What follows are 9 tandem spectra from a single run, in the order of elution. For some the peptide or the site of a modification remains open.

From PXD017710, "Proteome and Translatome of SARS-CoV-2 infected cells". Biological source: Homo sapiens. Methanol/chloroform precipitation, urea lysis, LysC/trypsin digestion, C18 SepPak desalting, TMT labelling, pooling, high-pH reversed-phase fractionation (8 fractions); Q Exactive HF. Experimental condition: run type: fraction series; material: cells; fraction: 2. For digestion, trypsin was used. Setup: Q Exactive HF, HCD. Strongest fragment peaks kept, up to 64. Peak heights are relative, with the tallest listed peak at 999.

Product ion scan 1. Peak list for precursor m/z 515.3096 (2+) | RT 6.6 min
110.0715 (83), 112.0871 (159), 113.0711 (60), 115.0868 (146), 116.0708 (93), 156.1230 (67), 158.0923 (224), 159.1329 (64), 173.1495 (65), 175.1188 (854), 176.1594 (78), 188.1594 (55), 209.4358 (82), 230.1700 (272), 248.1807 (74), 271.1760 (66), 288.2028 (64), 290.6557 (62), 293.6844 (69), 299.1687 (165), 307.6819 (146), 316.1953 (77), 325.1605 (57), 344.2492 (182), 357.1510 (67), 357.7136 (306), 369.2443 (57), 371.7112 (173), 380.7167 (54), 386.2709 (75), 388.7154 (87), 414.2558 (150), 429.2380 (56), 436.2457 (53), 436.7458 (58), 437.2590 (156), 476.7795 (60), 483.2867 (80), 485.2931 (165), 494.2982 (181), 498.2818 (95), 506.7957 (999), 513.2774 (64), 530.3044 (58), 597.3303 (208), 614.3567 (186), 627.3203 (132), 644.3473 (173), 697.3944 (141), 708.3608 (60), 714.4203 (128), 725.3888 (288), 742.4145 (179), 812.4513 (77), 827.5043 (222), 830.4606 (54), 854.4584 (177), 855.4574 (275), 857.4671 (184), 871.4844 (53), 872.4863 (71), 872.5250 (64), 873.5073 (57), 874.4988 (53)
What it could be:
  [+229.1629]-RGGGGGAIR (prob. 0.70)
  [+229.1629]-GRGGGGAIR (prob. 0.05)
Two adjacent residues could be the other way round.
Observed mass: 1028.605 Da
Identified fragments for the first candidate:
112.0871,Imm-R-NH3
158.0923,y1-NH3
175.1188,y1
230.1700,tag ion
271.1760,y2-NH3
288.2028,y2
299.1687,b5-NH3 2+
307.6819,b5 2+
371.7112,b7 2+
386.2709,b1
483.2867,b3-NH3
506.7957,precursor-NH3 2+
513.2774,y6-NH3
530.3044,y6
597.3303,b5-NH3
614.3567,b5
627.3203,y8-NH3
644.3473,y8
714.4203,a7
725.3888,b7-NH3
742.4145,b7

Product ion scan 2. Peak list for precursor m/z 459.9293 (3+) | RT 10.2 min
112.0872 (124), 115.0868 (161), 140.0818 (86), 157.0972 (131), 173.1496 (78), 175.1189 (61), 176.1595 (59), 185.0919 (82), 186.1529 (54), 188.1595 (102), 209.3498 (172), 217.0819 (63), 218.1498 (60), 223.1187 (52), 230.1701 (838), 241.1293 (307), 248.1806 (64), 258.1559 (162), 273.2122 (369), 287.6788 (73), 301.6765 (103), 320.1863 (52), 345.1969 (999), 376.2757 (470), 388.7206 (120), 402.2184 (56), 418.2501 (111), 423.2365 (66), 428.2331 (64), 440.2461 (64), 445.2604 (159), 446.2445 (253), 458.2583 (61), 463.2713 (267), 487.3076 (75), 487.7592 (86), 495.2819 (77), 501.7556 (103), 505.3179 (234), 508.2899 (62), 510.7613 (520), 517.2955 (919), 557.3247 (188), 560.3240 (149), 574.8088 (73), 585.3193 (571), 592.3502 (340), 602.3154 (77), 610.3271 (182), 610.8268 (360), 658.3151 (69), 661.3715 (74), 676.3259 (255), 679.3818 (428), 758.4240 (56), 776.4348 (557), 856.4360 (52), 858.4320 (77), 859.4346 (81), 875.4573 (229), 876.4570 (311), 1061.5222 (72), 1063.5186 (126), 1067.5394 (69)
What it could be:
  [+229.1629]-DTRPSSEK[+229.1629] (prob. 0.99)
Precursor error: -0.3 ppm; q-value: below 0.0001; Observed mass: 1376.766 Da; Residues whose order the peaks leave open: none
Identified fragments:
112.0872,Imm-R-NH3
157.0972,int. PS-CO
185.0919,int. PS
217.0819,int. SE
230.1701,tag ion
258.1559,int. TR
301.6765,b3 2+
345.1969,b1
376.2757,y1
388.7206,y5 2+
418.2501,a2
428.2331,b2-H2O
446.2445,b2
458.2583,y6-NH3 2+
487.3076,y2-H2O
501.7556,b7 2+
505.3179,y2
508.2899,y7-H2O 2+
517.2955,y7 2+
585.3193,b3-NH3
592.3502,y3
661.3715,y4-H2O
679.3818,y4
758.4240,y5-H2O
776.4348,y5
856.4360,b6-NH3

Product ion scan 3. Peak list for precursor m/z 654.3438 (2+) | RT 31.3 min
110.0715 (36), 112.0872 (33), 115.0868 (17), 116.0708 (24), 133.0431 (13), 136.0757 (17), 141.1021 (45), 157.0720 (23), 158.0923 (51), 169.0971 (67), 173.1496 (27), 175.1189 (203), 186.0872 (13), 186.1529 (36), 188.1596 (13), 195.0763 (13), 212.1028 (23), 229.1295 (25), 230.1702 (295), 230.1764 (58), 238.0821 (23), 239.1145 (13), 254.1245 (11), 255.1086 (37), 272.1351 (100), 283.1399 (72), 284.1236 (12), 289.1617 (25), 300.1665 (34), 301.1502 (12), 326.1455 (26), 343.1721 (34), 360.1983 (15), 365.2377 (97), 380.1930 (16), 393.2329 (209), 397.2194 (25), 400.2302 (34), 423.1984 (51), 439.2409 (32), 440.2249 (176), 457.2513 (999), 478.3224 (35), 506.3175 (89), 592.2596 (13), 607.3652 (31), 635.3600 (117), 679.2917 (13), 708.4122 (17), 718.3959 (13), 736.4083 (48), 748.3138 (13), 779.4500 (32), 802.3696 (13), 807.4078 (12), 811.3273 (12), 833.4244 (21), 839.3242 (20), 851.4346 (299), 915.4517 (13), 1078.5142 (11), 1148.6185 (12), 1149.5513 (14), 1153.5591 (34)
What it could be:
  [+229.1629]-YIETDPANR (prob. 0.99)
Precursor error: +0.8 ppm; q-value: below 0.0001; Observed mass: 1306.673 Da; Residues whose order the peaks leave open: none
Identified fragments:
112.0872,Imm-R-NH3
136.0757,Imm-Y
141.1021,int. PA-CO
158.0923,y1-NH3
169.0971,int. PA
175.1189,y1
186.0872,int. AN
229.1295,y4 2+
230.1702,tag ion
272.1351,y2-NH3
283.1399,int. PAN
284.1236,int. DPA
289.1617,y2
343.1721,y3-NH3
360.1983,y3
365.2377,a1
393.2329,b1
439.2409,y4-H2O
440.2249,y4-NH3
457.2513,y4
478.3224,a2
506.3175,b2
607.3652,a3
635.3600,b3
708.4122,a4
718.3959,b4-H2O
736.4083,b4
802.3696,y7
833.4244,b5-H2O
851.4346,b5
915.4517,y8

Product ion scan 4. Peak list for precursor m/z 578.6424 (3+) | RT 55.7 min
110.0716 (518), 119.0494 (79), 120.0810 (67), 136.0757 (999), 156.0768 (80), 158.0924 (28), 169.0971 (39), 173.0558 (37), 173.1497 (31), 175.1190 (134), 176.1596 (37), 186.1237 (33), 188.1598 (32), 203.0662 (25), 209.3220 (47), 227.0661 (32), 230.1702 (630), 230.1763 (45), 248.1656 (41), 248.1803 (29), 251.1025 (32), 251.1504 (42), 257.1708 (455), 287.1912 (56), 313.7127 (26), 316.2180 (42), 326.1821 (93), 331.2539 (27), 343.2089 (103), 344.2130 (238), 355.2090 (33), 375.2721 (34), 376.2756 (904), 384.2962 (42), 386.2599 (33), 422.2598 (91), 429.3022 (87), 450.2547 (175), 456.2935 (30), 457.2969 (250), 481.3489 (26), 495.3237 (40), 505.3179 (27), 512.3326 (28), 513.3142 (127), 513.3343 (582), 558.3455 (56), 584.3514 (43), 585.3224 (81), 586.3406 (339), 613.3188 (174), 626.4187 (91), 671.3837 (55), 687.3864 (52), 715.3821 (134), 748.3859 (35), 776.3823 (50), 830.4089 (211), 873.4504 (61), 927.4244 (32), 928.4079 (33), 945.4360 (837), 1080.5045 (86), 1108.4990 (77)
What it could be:
  [+229.1629]-NLEEDDYLHK[+229.1629] (prob. 0.99)
Precursor error: +0.9 ppm; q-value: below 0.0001; Observed mass: 1732.905 Da; Residues whose order the peaks leave open: none
Identified fragments:
110.0716,Imm-H
136.0757,Imm-Y
230.1702,tag ion
251.1504,int. LH
257.1708,y2 2+
313.7127,y3 2+
316.2180,a1
344.2130,b1
376.2756,y1
429.3022,a2
457.2969,b2
495.3237,y2-H2O
513.3343,y2
558.3455,a3
586.3406,b3
626.4187,y3
687.3864,a4
715.3821,b4
830.4089,b5
927.4244,b6-H2O
928.4079,b6-NH3
945.4360,b6
1080.5045,a7
1108.4990,b7

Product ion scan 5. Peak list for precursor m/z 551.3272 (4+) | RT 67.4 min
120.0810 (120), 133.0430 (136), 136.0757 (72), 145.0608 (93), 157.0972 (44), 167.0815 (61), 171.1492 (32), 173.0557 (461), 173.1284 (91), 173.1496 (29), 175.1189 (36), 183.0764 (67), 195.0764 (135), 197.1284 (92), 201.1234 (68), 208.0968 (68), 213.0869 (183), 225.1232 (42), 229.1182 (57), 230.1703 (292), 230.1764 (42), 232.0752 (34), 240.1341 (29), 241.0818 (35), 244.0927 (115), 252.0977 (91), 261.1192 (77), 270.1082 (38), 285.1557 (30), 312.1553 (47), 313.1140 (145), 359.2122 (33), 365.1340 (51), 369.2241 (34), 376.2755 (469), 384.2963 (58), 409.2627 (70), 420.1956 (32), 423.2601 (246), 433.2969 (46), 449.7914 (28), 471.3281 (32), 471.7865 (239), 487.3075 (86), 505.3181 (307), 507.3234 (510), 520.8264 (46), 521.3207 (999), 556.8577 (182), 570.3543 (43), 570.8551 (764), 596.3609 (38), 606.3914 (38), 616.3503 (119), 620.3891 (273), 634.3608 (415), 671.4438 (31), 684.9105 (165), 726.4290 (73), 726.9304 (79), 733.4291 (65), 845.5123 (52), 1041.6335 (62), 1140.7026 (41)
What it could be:
  [+229.1629]-EK[+229.1629]EPVVVETVEEK[+229.1629] (prob. 0.99)
Precursor error: +1.5 ppm; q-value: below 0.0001; Observed mass: 2201.280 Da; Residues whose order the peaks leave open: K2-E3
Identified fragments:
173.1284,int. TV-CO
197.1284,int. PV
201.1234,int. TV
229.1182,int. VE
230.1703,tag ion
359.2122,b1
376.2755,y1
423.2601,b3 2+
471.7865,b4 2+
487.3075,y2-H2O
505.3181,y2
521.3207,b5 2+
570.8551,b6 2+
616.3503,y3-H2O
620.3891,b7 2+
634.3608,y3
684.9105,b8 2+
726.4290,b9-H2O 2+
726.9304,b9-H2O 2+ 13C
733.4291,y4
845.5123,b3
1041.6335,b5
1140.7026,b6

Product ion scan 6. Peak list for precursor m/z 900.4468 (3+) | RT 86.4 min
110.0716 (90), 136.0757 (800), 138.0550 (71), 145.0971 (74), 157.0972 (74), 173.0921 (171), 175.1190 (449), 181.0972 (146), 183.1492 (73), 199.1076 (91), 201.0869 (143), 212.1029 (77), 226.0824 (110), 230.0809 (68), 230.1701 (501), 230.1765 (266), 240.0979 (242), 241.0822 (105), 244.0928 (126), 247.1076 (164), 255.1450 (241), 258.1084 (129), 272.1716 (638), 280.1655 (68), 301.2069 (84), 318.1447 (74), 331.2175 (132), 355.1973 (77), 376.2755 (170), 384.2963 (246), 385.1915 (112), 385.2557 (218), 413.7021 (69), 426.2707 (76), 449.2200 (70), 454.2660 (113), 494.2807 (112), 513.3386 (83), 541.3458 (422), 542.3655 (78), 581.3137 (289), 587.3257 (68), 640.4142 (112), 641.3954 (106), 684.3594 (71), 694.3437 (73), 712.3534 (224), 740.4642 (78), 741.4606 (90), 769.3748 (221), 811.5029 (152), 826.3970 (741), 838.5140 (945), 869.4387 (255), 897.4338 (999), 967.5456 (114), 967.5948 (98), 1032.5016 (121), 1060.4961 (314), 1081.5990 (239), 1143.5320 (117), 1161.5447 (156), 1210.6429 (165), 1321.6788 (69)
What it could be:
  [+229.1629]-TYSMGGAYTAEQENEPTVGVIPR (prob. 0.99)
Precursor error: +2.8 ppm; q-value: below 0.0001; Observed mass: 2698.319 Da; Residues whose order the peaks leave open: A10-Q12, N14-E15, G19-V20
Identified fragments:
136.0757,Imm-Y
145.0971,int. TA-CO
157.0972,int. VG
173.0921,int. TA
175.1190,y1
181.0972,int. PT-H2O
199.1076,int. PT
201.0869,int. AE
226.0824,int. EN-H2O
230.1701,tag ion
240.0979,int. EQ-H2O
244.0928,int. EN
255.1450,y2-NH3
258.1084,int. EQ
272.1716,y2
331.2175,b1
355.1973,int. PTVG
385.2557,y3
454.2660,int. PTVGV
494.2807,b2
541.3458,y5
581.3137,b3
640.4142,y6
684.3594,a4
694.3437,b4-H2O
712.3534,b4
741.4606,y7
769.3748,b5
826.3970,b6
838.5140,y8
869.4387,a7
897.4338,b7
1032.5016,a8
1060.4961,b8
1081.5990,y10
1143.5320,b9-H2O
1161.5447,b9
1210.6429,y11
1321.6788,y12-NH3

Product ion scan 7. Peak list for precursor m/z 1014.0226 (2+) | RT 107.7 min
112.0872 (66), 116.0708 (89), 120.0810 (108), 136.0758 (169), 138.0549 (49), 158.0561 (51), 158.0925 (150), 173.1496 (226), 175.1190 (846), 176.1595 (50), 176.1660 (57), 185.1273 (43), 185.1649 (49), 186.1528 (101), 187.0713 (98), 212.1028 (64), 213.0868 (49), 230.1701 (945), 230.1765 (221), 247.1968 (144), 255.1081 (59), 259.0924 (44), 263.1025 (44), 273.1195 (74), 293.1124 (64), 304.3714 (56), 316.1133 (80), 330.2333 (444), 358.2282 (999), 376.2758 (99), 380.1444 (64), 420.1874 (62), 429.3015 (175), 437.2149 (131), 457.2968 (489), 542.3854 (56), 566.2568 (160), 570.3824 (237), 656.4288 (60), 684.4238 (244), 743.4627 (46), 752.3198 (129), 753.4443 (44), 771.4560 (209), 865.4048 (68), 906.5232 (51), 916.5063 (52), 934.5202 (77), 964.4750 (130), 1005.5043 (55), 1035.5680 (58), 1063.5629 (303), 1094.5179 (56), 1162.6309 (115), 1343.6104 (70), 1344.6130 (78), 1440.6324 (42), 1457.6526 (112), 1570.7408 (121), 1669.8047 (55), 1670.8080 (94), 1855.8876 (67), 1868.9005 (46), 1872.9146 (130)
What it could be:
  [+229.1629]-QVLNSYEVLGEEFDR (prob. 0.99)
Precursor error: +4.7 ppm; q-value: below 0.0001; Observed mass: 2026.031 Da; Residues whose order the peaks leave open: G10-E11, F13-D14
Identified fragments:
112.0872,Imm-R-NH3
120.0810,Imm-F
136.0758,Imm-Y
158.0925,y1-NH3
175.1190,y1
187.0713,int. GE
230.1701,tag ion
259.0924,int. EE
263.1025,int. FD
273.1195,y2-NH3
293.1124,int. YE
316.1133,int. GEE
330.2333,a1
358.2282,b1
380.1444,int. SYE
420.1874,y3-NH3
429.3015,a2
437.2149,y3
457.2968,b2
542.3854,a3
566.2568,y4
570.3824,b3
656.4288,a4
684.4238,b4
743.4627,a5
752.3198,y6
753.4443,b5-H2O
771.4560,b5
865.4048,y7
906.5232,a6
916.5063,b6-H2O
934.5202,b6
964.4750,y8
1005.5043,precursor-NH3 2+
1035.5680,a7
1063.5629,b7
1162.6309,b8
1343.6104,y11
1344.6130,y11 13C
1440.6324,y12-NH3
1457.6526,y12
1570.7408,y13
1669.8047,y14
1670.8080,y14 13C

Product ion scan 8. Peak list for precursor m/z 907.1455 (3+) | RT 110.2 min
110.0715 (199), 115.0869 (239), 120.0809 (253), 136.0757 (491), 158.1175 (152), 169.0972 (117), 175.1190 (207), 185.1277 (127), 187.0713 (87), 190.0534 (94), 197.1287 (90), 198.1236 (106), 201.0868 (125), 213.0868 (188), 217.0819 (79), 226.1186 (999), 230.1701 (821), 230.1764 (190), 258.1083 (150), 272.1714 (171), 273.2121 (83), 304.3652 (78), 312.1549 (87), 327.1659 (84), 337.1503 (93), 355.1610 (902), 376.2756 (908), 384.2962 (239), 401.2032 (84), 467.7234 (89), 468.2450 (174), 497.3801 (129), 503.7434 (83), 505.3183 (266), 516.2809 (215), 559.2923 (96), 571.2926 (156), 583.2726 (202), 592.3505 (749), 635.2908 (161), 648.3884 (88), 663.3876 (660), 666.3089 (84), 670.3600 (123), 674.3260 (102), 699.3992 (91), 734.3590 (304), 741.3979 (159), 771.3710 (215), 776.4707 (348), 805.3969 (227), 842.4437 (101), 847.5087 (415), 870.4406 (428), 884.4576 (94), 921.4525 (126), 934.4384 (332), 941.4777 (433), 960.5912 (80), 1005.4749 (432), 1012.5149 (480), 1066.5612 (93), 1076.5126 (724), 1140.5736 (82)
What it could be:
  [+229.1629]-M[+15.9949]EEVAEAAPQELDTIALASEK[+229.1629] (prob. 0.99)
Precursor error: +3.9 ppm; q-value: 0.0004; Observed mass: 2718.415 Da; Residues whose order the peaks leave open: M1-E3, P9-T14
Identified fragments:
230.1701,tag ion
337.1503,int. PQE-H2O
355.1610,int. PQE
376.2756,y1
401.2032,int. DTIA
468.2450,int. PQEL
505.3183,y2
571.2926,b3-CH4SO
583.2726,int. PQELD
592.3505,y3
635.2908,b3
663.3876,y4
670.3600,b4-CH4SO
734.3590,b4
741.3979,b5-CH4SO
776.4707,y5
805.3969,b5
847.5087,y6
870.4406,b6-CH4SO
934.4384,b6
941.4777,b7-CH4SO
960.5912,y7
1005.4749,b7
1012.5149,b8-CH4SO
1076.5126,b8

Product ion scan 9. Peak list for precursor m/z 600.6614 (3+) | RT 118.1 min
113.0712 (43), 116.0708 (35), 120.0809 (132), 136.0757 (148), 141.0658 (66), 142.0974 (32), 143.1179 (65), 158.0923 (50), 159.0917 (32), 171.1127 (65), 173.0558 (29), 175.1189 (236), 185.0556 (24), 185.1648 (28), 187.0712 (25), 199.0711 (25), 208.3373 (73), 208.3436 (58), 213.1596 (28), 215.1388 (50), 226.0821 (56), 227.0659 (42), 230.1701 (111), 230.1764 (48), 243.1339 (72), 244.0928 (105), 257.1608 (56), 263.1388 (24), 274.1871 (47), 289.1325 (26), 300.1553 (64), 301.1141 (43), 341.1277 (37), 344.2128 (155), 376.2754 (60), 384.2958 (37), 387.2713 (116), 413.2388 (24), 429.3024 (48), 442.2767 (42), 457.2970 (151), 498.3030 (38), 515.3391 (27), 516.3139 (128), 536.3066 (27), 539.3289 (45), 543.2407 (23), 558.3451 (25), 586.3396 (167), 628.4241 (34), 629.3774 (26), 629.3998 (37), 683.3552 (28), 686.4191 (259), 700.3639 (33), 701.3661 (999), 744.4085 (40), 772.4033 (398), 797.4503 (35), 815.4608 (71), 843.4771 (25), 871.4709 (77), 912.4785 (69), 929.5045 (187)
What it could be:
  [+229.1629]-NLEDAVNEGLEIVR (prob. 0.99)
Precursor error: -0.2 ppm; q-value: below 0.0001; Observed mass: 1798.962 Da; Residues whose order the peaks leave open: none
Identified fragments:
143.1179,int. AV-CO
158.0923,y1-NH3
171.1127,int. AV
175.1189,y1
185.1648,int. IV-CO
187.0712,int. DA
213.1596,int. IV
215.1388,int. LE-CO
226.0821,int. NE-H2O
230.1701,tag ion
243.1339,int. LE
244.0928,int. NE
257.1608,y2-NH3
274.1871,y2
300.1553,int. EGL
301.1141,int. NEG
344.2128,b1
387.2713,y3
413.2388,int. GLEI
429.3024,a2
457.2970,b2
498.3030,y4-H2O
516.3139,y4
558.3451,a3
586.3396,b3
629.3998,y5
683.3552,b4-H2O
686.4191,y6
701.3661,b4
744.4085,a5
772.4033,b5
797.4503,y7-H2O
815.4608,y7
843.4771,a6
871.4709,b6
912.4785,y8-NH3
929.5045,y8